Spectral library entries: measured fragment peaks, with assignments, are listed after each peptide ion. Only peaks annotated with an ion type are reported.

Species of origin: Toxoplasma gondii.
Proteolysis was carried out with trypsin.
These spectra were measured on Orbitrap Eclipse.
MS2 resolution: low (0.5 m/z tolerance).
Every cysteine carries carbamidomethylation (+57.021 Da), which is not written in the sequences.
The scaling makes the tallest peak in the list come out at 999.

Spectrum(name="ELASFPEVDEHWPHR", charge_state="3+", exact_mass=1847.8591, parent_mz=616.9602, peaks=[(120.11, 226, "immonium F"), (175.14, 106, "y1"), (215.17, 284, "a2"), (225.15, 85, "b2-H2O"), (243.20, 102, "b2"), (409.29, 246, "y3"), (410.31, 86, "y3+i"), (434.77, 186, "y10(3+)"), (595.41, 161, "y4"), (651.57, 999, "y10(2+)"), (725.01, 216, "y11(2+)"), (732.55, 121, "y5"), (768.47, 90, "y12(2+)"), (804.13, 151, "y13(2+)"), (1301.65, 77, "y10")])
Conf.: confident, 99%

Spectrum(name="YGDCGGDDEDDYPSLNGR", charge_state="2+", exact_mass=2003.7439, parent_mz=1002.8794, peaks=[(175.12, 103, "y1"), (221.12, 54, "b2"), (232.15, 142, "y2"), (336.05, 158, "b3"), (346.23, 155, "y3"), (459.30, 87, "y4"), (546.38, 125, "y5"), (626.41, 88, "y6-NH3"), (643.41, 999, "y6"), (644.42, 219, "y6+i"), (806.50, 524, "y7"), (807.59, 168, "y7+i"), (840.38, 66, "b8"), (921.63, 595, "y8 or y17(2+)"), (1036.59, 174, "y9"), (1037.56, 67, "y9+i"), (1147.60, 58, "y10-H2O"), (1165.66, 106, "y10"), (1166.73, 65, "y10+i"), (1280.71, 110, "y11"), (1281.75, 59, "y11+i"), (1395.75, 58, "y12"), (1396.67, 51, "y12+i"), (1452.70, 152, "y13"), (1453.76, 65, "y13+i"), (1509.77, 182, "y14"), (1510.69, 72, "y14+i")])
Conf.: confident, 99%

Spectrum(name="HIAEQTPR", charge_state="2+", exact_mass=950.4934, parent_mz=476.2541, peaks=[(86.12, 34, "immonium L/I"), (175.12, 31, "y1"), (223.17, 663, "a2"), (251.18, 284, "b2"), (255.15, 70, "y2-NH3"), (272.23, 48, "y2"), (304.19, 54, "b3-H2O"), (322.24, 23, "b3"), (467.49, 30, "parent-H2O(2+)"), (501.36, 87, "y4"), (502.39, 22, "y4+i"), (630.43, 83, "y5"), (631.43, 29, "y5+i"), (701.43, 999, "y6"), (702.46, 310, "y6+i"), (814.55, 321, "y7"), (815.54, 139, "y7+i")])
Conf.: confident, 99%

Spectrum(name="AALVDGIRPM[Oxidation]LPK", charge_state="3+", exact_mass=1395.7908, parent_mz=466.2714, peaks=[(115.12, 511, "a2"), (143.08, 319, "b2"), (147.10, 153, "y1"), (226.12, 188, "y2-H2O"), (244.21, 637, "y2"), (256.13, 121, "b3"), (504.57, 72, "y4"), (521.94, 624, "y9(2+)"), (571.53, 999, "y10(2+)"), (601.38, 102, "y5"), (628.09, 759, "y11(2+)"), (663.77, 206, "y12(2+)"), (870.55, 89, "y7"), (927.68, 87, "y8"), (1042.72, 168, "y9"), (1043.66, 84, "y9+i")])
Conf.: confident, 99%

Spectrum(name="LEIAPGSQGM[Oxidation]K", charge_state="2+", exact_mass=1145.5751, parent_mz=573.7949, peaks=[(129.10, 83, "y1-H2O"), (147.11, 43, "y1"), (215.17, 506, "a2"), (243.13, 956, "b2"), (328.50, 85, "a3"), (351.39, 38, "y3"), (356.19, 300, "b3"), (357.22, 39, "b3+i"), (360.76, 417, "y7(2+)"), (396.22, 67, "y8(2+)"), (427.25, 57, "b4"), (479.29, 40, "y4"), (623.33, 72, "y6"), (720.41, 999, "y7"), (721.41, 304, "y7+i"), (791.48, 319, "y8"), (792.46, 168, "y8+i"), (904.51, 211, "y9"), (905.55, 83, "y9+i")])
Conf.: confident, 99%